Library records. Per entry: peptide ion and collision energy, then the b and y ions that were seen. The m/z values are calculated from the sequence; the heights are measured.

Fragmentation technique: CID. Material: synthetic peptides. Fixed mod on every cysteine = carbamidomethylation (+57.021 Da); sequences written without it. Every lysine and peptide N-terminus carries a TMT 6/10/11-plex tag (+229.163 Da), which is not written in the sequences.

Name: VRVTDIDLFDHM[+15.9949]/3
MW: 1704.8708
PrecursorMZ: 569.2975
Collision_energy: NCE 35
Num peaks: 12
303.112 5 y2
343.232 2 b4++
400.745 28 b5++
457.287 2 b6++
511.218 2 y8++
514.801 64 b7++
571.343 3 b8++
644.877 7 b9++
678.292 5 y5
702.390 100 b10++
770.920 18 b11++
906.403 3 y7

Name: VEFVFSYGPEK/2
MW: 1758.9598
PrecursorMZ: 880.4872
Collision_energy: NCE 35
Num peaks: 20
329.239 19 b1
376.276 36 y1
458.281 57 b2
505.318 4 y2
578.316 4 y8++
602.371 46 y3
605.350 74 b3
659.393 100 y4
704.418 83 b4
822.456 48 y5
851.486 57 b5
909.488 67 y6
938.518 38 b6
1056.556 100 y7
1101.582 16 b7
1155.625 34 y8
1158.603 34 b8
1302.693 33 y9
1384.699 16 b10
1431.736 29 y10

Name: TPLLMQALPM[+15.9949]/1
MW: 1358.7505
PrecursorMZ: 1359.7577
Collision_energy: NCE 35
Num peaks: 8
541.355 4 b3
654.439 13 b4
785.479 10 b5
913.538 14 b6
984.575 43 b7
1029.547 2 y9
1097.659 100 b8
1194.712 3 b9

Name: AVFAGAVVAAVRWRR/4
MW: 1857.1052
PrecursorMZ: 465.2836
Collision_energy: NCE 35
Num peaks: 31
175.119 16 y1
301.207 3 b1
305.519 2 y7+++
331.220 1 y2
337.204 3 y4++
371.565 29 y9+++
386.738 6 y5++
395.244 12 y10+++
400.276 14 b2
414.251 41 y11+++
422.257 14 y6++
437.930 48 y12+++
457.775 34 y7++
486.953 5 y13+++
507.309 100 y8++
517.299 4 y3
519.976 6 y14+++
547.344 37 b3
556.844 73 y9++
562.005 21 b14+++
592.362 39 y10++
618.381 16 b4
620.873 39 y11++
656.391 14 y12++
671.414 2 b12++
673.401 1 y4
675.403 26 b5
746.440 25 b6
764.453 1 b13++
772.469 5 y5
845.508 5 b7

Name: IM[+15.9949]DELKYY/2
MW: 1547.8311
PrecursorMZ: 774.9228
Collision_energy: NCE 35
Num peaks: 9
343.254 11 b1
602.854 17 b6++
605.317 22 b3
684.386 100 b7++
702.402 6 y3
734.359 6 b4
815.486 11 y4
944.529 44 y5
1206.591 6 y7

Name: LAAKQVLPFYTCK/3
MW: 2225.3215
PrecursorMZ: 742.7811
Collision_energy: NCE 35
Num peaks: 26
343.254 3 b1
376.276 3 y1
414.291 2 b2
421.797 5 b4++
485.826 20 b5++
522.773 6 y6++
535.360 48 b6++
536.306 20 y2
579.315 2 y7++
591.902 100 b7++
637.354 10 y3
640.429 3 b8++
713.963 5 b9++
795.495 3 b10++
800.417 9 y4
846.018 4 b11++
871.507 2 y10++
907.026 2 y11++
942.544 4 y12++
947.486 4 y5
970.645 1 b5
1044.539 49 y6
1069.713 3 b6
1157.623 8 y7
1182.797 8 b7
1256.691 1 y8

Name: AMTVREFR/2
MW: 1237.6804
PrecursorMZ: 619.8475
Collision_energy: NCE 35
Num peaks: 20
175.119 2 y1
301.207 9 b1
304.169 4 y4++
322.187 91 y2
394.736 11 b5++
404.227 4 y6++
432.248 9 b2
451.230 11 y3
459.257 9 b6++
469.747 2 y7++
532.792 18 b7++
533.295 21 b3
607.331 4 y4
632.364 11 b4
706.399 2 y5
788.465 16 b5
807.447 4 y6
917.508 100 b6
938.488 7 y7
1064.576 18 b7

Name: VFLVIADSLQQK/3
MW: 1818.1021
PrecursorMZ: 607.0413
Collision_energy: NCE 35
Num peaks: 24
252.671 1 y2++
316.700 14 y3++
329.239 4 b1
373.242 6 y4++
376.276 100 y1
416.758 9 y5++
474.272 5 y6++
476.307 3 b2
504.334 92 y2
509.790 4 y7++
566.332 3 y8++
589.391 19 b3
615.866 5 y9++
632.393 74 y3
688.460 18 b4
745.477 4 y4
745.943 3 y11++
801.544 18 b5
832.509 8 y5
872.581 10 b6
947.536 3 y6
987.608 8 b7
1074.640 8 b8
1187.724 9 b9

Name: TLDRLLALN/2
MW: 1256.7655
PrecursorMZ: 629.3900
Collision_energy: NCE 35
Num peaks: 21
246.145 2 y2
317.182 2 y3
331.218 5 b1
358.219 8 b4++
407.743 2 y7++
414.761 3 b5++
444.302 3 b2
464.285 5 y8++
471.303 17 b6++
506.821 20 b7++
543.350 3 y5
559.329 42 b3
563.363 100 b8++
699.451 27 y6
715.430 2 b4
814.478 3 y7
828.514 2 b5
927.562 7 y8
941.598 5 b6
1012.635 7 b7
1125.719 3 b8

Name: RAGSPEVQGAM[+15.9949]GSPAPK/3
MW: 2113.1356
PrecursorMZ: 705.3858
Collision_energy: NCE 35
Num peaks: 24
321.213 5 y4++
376.276 5 y1
414.232 10 b6++
463.766 5 b7++
473.328 56 y2
514.330 3 b3
527.796 15 b8++
544.366 5 y3
556.307 8 b9++
591.825 33 b10++
641.418 100 y4
665.343 23 b11++
693.854 15 b12++
728.450 26 y5
737.370 62 b13++
785.472 21 y6
821.414 23 b15++
827.457 3 b6
926.526 8 b7
932.507 5 y7
1054.584 8 b8
1060.566 5 y9
1182.643 8 b10
1473.732 5 b13

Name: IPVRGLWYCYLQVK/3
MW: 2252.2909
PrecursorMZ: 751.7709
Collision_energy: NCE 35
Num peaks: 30
343.254 18 b1
348.242 2 b4++
376.276 20 y1
433.295 1 b6++
475.344 17 y2
520.294 1 y6++
526.334 3 b7++
539.375 1 b3
603.403 19 y3
607.866 4 b8++
687.881 10 b9++
694.865 2 y8++
695.477 2 b4
716.487 22 y4
769.413 20 b10++
825.955 21 b11++
857.969 1 y11++
865.582 2 b6
879.550 7 y5
889.984 16 b12++
939.518 12 b13++
956.029 100 y13++
1039.581 10 y6
1051.661 8 b7
1202.644 2 y7
1214.725 2 b8
1374.755 1 b9
1537.819 2 b10
1558.829 1 y10
1650.903 1 b11

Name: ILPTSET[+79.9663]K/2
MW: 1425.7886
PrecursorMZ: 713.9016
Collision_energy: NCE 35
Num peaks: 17
343.254 60 b1
376.276 100 y1
387.186 1 y4++
456.338 90 b2
486.236 5 y6++
542.778 9 y7++
553.391 2 b3
557.290 10 y2
654.439 13 b4
686.332 31 y3
741.471 6 b5
773.364 7 y4
870.513 20 b6
874.412 43 y5
971.465 53 y6
1051.527 6 b7
1084.549 22 y7

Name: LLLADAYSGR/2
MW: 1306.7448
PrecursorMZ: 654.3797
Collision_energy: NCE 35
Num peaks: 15
319.172 1 y3
343.254 17 b1
456.338 21 b2
482.236 2 y4
553.273 100 y5
569.422 15 b3
668.300 6 y6
739.337 14 y7
755.486 85 b5
826.524 12 b6
852.421 18 y8
965.505 23 y9
989.587 7 b7
1076.619 4 b8
1133.640 3 b9

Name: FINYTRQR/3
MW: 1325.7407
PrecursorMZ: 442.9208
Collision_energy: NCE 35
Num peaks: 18
175.119 32 y1
230.143 16 y3++
280.667 6 y4++
303.178 30 y2
362.198 11 y5++
377.239 56 b1
419.220 10 y6++
459.279 5 y3
475.762 15 y7++
490.323 78 b2
512.792 45 b6++
560.326 8 y4
576.822 55 b7++
604.366 100 b3
723.390 2 y5
767.429 19 b4
837.433 1 y6
868.477 6 b5